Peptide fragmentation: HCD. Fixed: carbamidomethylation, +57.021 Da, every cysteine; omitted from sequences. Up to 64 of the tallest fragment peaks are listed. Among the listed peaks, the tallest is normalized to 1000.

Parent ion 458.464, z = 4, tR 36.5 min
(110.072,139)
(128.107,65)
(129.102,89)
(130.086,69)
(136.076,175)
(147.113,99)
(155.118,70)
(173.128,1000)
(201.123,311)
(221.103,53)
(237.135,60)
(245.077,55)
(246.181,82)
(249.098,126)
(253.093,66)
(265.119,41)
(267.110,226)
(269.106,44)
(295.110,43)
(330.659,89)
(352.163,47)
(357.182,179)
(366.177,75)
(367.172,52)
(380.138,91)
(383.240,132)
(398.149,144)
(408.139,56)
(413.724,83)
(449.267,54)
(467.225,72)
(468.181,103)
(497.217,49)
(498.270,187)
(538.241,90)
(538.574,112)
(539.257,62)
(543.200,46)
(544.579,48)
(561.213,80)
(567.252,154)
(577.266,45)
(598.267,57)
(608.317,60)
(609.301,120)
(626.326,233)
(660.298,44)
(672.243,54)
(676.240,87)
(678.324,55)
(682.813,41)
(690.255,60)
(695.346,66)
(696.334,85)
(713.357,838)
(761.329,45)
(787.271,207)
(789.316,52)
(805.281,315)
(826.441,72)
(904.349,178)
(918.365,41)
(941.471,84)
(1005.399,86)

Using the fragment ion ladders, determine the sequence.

Precursor (4+) at m/z 458.464: neutral mass 1829.827 Da.

y series, reading in from the C-terminus, initial value water plus a proton (19.018):
y1 147.113: +128.095 = K
y2 246.181: +99.068 = V
y3 383.240: +137.059 = H
y4 498.270: +115.030 = D
y5 626.326: +128.056 = Q
y6 713.357: +87.031 = S
y7 826.441: +113.084 = L/I
y8 941.471: +115.030 = D
What remains between the final y ion and the whole peptide (MH+)? 889.36 = an unassigned stretch

b series | from N-terminus | start H+ (1.007):
b2 201.123: +200.116 = a mass that would fit L/I + S, or T + V
b4 467.225: +266.102 = a mass that would fit E + H
b5 598.267: +131.042 = M
b6 761.329: +163.062 = Y
b8 1005.399: +244.070 = a mass that would fit D + E, or M(+15.99) + P

Between the cleavages of b 761.329 and y 941.471, by the precursor mass: 129.04 = E

From these steps alone: (200.116 Da)(266.102 Da)MYEDLSQDHVK. L stands for leucine or isoleucine, which have the same mass.

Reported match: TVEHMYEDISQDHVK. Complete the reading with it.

200.116 = TV (calculated 200.116)
266.102 = EH (calculated 266.102)
The whole peptide comes to 1829.825 Da, against 1829.827 measured.

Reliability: high
Fragment annotation: {"110.072": "H immonium", "129.102": "y1-H2O", "130.086": "y1-NH3", "136.076": "Y immonium", "147.113": "y1", "173.128": "a2", "201.123": "b2", "237.135": "int(HV)", "245.077": "int(ED)", "246.181": "y2", "249.098": "int(EH-H2O)", "253.093": "int(DH)", "267.110": "int(EH)", "269.106": "int(HM)", "295.110": "int(MY)", "352.163": "int(DHV)", "357.182": "y6^2", "366.177": "int(VEH)", "380.138": "int(EHM-H2O)", "383.240": "y3", "398.149": "int(EHM)", "408.139": "int(YED)", "413.724": "y7^2", "467.225": "b4", "468.181": "int(SQDH)", "497.217": "int(VEHM)", "498.270": "y4", "561.213": "int(EHMY)", "577.266": "y14^3", "598.267": "b5", "608.317": "y5-H2O", "609.301": "y5-NH3", "626.326": "y5", "682.813": "y11^2", "695.346": "y6-H2O", "696.334": "y6-NH3", "713.357": "y6", "761.329": "b6", "826.441": "y7", "941.471": "y8", "1005.399": "b8"}